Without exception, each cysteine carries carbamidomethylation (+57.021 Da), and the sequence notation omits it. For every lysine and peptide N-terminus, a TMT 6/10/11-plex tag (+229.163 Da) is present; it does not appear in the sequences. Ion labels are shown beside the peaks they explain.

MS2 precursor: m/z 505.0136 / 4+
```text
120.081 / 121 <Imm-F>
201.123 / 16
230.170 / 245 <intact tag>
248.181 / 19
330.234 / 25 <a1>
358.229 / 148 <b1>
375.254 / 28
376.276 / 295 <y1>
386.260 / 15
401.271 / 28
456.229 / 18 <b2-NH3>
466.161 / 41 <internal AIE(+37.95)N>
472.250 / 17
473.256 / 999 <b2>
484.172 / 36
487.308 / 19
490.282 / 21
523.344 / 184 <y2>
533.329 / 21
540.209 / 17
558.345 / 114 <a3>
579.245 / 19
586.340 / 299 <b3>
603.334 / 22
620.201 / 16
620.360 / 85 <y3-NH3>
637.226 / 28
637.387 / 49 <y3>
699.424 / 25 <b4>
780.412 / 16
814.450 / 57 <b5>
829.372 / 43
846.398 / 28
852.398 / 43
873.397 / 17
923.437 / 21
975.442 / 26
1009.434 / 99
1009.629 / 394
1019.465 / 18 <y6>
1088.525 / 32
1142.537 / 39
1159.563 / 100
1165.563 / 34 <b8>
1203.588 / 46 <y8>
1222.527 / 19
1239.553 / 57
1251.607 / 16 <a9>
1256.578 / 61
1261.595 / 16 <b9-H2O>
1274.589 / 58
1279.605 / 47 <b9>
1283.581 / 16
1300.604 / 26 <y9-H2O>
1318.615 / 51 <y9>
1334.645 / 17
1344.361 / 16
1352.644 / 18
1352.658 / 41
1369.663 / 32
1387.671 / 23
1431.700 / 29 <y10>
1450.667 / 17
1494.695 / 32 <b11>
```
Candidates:
1. QDILDAIENTNFK, carrying a calcium ion in place of two protons (+37.947 Da) at an undetermined site | high, 90%
Measured neutral mass: 2016.025 Da

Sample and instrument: Species of origin: Staphylococcus aureus. Conditions of this sample: tmt mix: ticagrelor doses and temperatures (2D thermal proteome profiling). Proteins were subjected to digestion with trypsin. Measurements were performed with Q Exactive as the instrument.